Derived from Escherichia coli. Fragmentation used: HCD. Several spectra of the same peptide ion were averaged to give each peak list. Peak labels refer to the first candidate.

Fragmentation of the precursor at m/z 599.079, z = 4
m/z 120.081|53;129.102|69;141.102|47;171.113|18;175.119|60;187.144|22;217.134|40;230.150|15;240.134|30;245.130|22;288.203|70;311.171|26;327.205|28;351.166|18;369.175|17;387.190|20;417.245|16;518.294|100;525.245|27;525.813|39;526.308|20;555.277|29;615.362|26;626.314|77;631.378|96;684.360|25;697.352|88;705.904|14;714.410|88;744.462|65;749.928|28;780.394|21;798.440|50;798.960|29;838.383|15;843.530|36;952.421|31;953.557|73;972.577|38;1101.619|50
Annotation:
- y1, 175.119
- a2, 230.150
- b2-H2O, 240.134
- y2, 288.203
- int(PAAA), 311.171
- int(PTK), 327.205
- b3-H2O, 369.175
- b3, 387.190
- y3, 417.245
- y4, 518.294
- b5, 555.277
- y10++, 615.362
- b6, 626.314
- y5, 631.378
- int(PTKEEV), 684.360
- b7, 697.352
- y12++, 714.410
- y6, 744.462
- y13++, 749.928
- b8-H2O, 780.394
- parent+++, 798.440
- y7, 843.530
- y8, 972.577
- y9, 1101.619
Peptide call: KEEPAAATPAPTKEEVLLTEIR (very high, 99%)
Mods: none
Monoisotopic mass: 2392.2850 Da
Intensity explained: 67%
Stretches of unproven order: K1-E3, P4-A5, T8-P9, P11-T12